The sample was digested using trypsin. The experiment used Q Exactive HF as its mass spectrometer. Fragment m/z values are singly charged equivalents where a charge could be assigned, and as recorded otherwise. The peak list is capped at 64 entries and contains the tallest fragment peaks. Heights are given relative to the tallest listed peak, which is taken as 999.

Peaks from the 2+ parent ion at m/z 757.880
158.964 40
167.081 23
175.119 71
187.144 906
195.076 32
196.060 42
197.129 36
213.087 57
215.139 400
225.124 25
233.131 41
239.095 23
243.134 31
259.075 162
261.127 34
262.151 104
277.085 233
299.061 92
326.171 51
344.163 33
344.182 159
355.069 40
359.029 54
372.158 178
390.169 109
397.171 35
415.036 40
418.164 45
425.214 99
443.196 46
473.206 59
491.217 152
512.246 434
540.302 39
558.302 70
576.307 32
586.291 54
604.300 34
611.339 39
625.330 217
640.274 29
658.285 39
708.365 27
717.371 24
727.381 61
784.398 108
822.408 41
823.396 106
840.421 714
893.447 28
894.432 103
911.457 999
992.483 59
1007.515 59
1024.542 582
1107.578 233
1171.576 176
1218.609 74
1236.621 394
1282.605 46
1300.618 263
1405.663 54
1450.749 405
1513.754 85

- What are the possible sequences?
  TIEM(ox)LANTISYSR (confidence 99%)

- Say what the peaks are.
  m/z 175.119: y1
m/z 187.144: a2
m/z 197.129: b2-H2O
m/z 215.139: b2
m/z 225.124: internal-IE-H2O
m/z 233.131: internal-M(ox)L-CO
m/z 243.134: internal-IE
m/z 259.075: internal-EM(ox)-H2O
m/z 261.127: internal-M(ox)L
m/z 262.151: y2
m/z 277.085: internal-EM(ox)
m/z 326.171: b3-H2O
m/z 344.182: b3
m/z 372.158: internal-IEM(ox)-H2O
m/z 390.169: internal-IEM(ox)
m/z 425.214: y3
m/z 473.206: b4-H2O
m/z 491.217: b4
m/z 512.246: y4
m/z 540.302: b5-CH4SO
m/z 576.307: a5
m/z 586.291: y10^2
m/z 604.300: b5
m/z 611.339: b6-CH4SO
m/z 625.330: y5
m/z 708.365: y6-H2O
m/z 822.408: y7-H2O
m/z 823.396: y7-NH3
m/z 840.421: y7
m/z 893.447: y8-H2O
m/z 894.432: y8-NH3
m/z 911.457: y8
m/z 1007.515: y9-NH3
m/z 1024.542: y9
m/z 1107.578: y10-CH4SO
m/z 1171.576: y10
m/z 1236.621: y11-CH4SO
m/z 1282.605: y11-H2O
m/z 1300.618: y11